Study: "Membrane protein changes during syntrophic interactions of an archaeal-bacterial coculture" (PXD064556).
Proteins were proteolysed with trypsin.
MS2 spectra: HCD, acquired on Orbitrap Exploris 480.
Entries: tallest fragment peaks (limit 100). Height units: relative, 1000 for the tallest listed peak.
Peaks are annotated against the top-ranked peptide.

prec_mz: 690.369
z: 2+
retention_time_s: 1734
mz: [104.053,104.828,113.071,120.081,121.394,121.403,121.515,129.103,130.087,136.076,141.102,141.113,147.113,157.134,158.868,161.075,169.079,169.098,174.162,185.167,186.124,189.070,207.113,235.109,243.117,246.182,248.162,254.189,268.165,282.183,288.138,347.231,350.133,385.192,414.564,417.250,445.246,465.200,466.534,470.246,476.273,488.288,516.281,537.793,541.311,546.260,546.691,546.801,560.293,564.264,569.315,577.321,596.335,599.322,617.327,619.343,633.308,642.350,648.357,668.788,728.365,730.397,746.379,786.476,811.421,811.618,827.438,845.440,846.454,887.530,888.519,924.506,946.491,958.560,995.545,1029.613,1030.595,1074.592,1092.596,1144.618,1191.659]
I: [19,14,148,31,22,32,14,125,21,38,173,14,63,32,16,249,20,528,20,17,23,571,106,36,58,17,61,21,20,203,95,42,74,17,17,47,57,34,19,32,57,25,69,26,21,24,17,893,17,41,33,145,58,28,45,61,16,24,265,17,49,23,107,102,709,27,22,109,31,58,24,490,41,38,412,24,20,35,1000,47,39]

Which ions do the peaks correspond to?
- 147.113: y1 +K
- 248.162: y2 +T
- 347.231: y3 +V
- 476.273: y4 +E
- 577.321: y5 +T
- 648.357: y6 +A
- 811.421: y7 +Y
- 924.506: y8 +I
- 995.545: y9 +A
- 1092.596: y10 +P
- 546.801: y10^2
- 1191.659: y11 +V
- 596.335: y11^2
- 189.070: b2 +GM
- 288.138: b3 +V
- 385.192: b4 +P
- 569.315: b6 +AI
- 129.103: y1-18
- 130.087: y1-17
- 560.293: y5-17
- 1074.592: y10-18
- 537.793: y10-18^2
- 161.075: a2
- 141.102: int(PA-28)
- 169.098: int(PA)
- 207.113: int(YA-28)
- 235.109: int(YA)
- 268.165: int(VPA)
- 282.183: int(PAI)
- 445.246: int(PAIY)
- 465.200: int(YATE)
- 516.281: int(PAIYA)
- 617.327: int(PAIYAT)
- 104.053: immonium M
- 136.076: immonium Y

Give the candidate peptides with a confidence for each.
GMVPAIYATEVTK - high